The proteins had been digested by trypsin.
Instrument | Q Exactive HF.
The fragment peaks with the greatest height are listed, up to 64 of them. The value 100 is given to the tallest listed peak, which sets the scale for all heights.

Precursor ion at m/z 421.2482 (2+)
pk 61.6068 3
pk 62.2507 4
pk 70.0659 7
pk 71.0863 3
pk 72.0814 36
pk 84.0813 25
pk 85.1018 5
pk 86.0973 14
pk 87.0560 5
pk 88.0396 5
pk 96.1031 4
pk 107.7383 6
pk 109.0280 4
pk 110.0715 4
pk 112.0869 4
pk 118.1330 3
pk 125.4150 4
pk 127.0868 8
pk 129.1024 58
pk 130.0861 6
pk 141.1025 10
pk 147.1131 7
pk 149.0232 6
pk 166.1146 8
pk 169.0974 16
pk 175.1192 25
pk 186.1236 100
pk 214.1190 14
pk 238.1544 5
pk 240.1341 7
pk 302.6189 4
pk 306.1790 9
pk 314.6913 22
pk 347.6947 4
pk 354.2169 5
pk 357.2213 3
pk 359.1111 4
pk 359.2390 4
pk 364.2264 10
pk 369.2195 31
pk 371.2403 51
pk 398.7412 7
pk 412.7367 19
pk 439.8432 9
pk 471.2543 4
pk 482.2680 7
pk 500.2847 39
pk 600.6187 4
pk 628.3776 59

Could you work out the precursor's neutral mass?
840.482 Da [(m/z − 1.00728) × 2].

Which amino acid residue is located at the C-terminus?
Arginine, R.

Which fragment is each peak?
70.0659 -> imm. P, 72.0814 -> imm. V, 84.0813 -> imm. K-NH3, 87.0560 -> a1, 112.0869 -> imm. R-NH3, 175.1192 -> y1, 186.1236 -> a2, 214.1190 -> b2, 306.1790 -> y5-NH3 2+, 314.6913 -> y5 2+, 354.2169 -> y3-NH3, 364.2264 -> y6 2+, 371.2403 -> y3, 412.7367 -> p-NH3 2+, 471.2543 -> b4, 482.2680 -> y4-H2O, 500.2847 -> y4, 628.3776 -> y5

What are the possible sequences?
NVKEPVR
Confidence: 0.98

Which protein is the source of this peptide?
PABS domain-containing protein (ASPBRDRAFT_194500, A0A1L9UP84), residues 252 to 258.

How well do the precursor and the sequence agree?
The m/z calculates to 421.2482, so the error is +0.1 ppm.

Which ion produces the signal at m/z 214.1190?
m/z 214.1190 is labelled b2, which refers to the first 2 residues (NV), charge 1+.

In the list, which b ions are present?
b2 and b4.